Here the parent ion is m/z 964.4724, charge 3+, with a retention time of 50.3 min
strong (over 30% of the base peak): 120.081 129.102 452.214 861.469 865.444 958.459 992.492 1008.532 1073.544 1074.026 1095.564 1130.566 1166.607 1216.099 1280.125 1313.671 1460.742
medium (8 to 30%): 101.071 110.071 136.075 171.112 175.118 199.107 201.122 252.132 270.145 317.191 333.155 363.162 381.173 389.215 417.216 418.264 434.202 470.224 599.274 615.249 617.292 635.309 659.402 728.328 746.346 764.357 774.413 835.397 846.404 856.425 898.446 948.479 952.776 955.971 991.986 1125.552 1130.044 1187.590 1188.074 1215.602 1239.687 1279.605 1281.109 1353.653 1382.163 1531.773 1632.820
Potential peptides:
1) QGFQGNIYSTFATRDLCQ(deam)LMLADAAR (tentative)
Precursor neutral mass: 2890.395 Da
Peak assignments: y1 (175.12) | y3 (317.19) | y5++ (252.13) | y16++ (898.45) | y18++ (992.49) | y19++ (1074.03) | y20++ (1130.57) | y21++ (1187.59) | y22++ (1216.10) | y23++ (1280.13) | y24++ (1353.65) | y25++ (1382.16) | b3 (333.16) | b6-NH3 (615.25) | b7-NH3 (728.33) | b15-NH3++ (835.40) | b23-NH3++ (1279.61) | a1 (101.07) | precursor-H2O+++ (958.46) | Imm-F (120.08) | Imm-Y (136.08)

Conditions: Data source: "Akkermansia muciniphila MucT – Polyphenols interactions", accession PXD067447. organism=Akkermansia muciniphila ATCC BAA-835. The sample: strain: MucT (ATCC BAA-835); material: cells; medium: basal medium; treatment: vehicle control; time: 12 h. Digestion of the proteins employed trypsin. Recorded with HCD fragmentation (instrument: Orbitrap Exploris 480).